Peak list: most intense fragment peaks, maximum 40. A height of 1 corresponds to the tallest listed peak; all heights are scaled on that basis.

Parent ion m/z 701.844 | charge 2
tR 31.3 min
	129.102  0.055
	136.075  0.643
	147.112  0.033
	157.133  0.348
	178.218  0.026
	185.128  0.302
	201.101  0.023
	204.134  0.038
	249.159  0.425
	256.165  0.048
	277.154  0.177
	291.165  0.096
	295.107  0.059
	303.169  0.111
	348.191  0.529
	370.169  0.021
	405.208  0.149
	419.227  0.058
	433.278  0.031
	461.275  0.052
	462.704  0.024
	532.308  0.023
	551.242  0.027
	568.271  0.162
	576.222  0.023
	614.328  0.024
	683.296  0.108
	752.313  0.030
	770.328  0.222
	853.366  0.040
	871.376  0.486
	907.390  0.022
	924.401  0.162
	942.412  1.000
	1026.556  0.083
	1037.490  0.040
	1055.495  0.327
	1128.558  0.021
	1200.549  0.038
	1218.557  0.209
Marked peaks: {"y1 +K": 147.112, "y2 +G": 204.134, "y3 +S": 291.165, "y4 +N": 405.208, "y5 +Y": 568.271, "y6 +D": 683.296, "y7 +S": 770.328, "y8 +T": 871.376, "y9 +A": 942.412, "y10 +I": 1055.495, "y11 +Y": 1218.557, "b2 +AI": 185.128, "b3 +Y": 348.191, "b4 +I": 461.275, "b5 +A": 532.308, "y1-H2O": 129.102, "y5-NH3": 551.242, "y7-H2O": 752.313, "y8-H2O": 853.366, "y9-H2O": 924.401, "y9-H2O^2": 462.704, "y10-H2O": 1037.490, "y11-H2O": 1200.549, "a2": 157.133, "a4": 433.278, "int. IY-CO": 249.159, "int. IY": 277.154, "Imm-Y": 136.075}
Leading candidate: AIYIATSDYNSGK
ID confidence: very high, 99%
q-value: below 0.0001 | Residues whose order the peaks leave open: A1-I2

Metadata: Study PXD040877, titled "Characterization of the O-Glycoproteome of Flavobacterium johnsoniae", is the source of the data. The biological material was derived from Flavobacterium johnsoniae UW101. Peptides were produced with trypsin as the protease. The spectra were recorded on Orbitrap Fusion Lumos.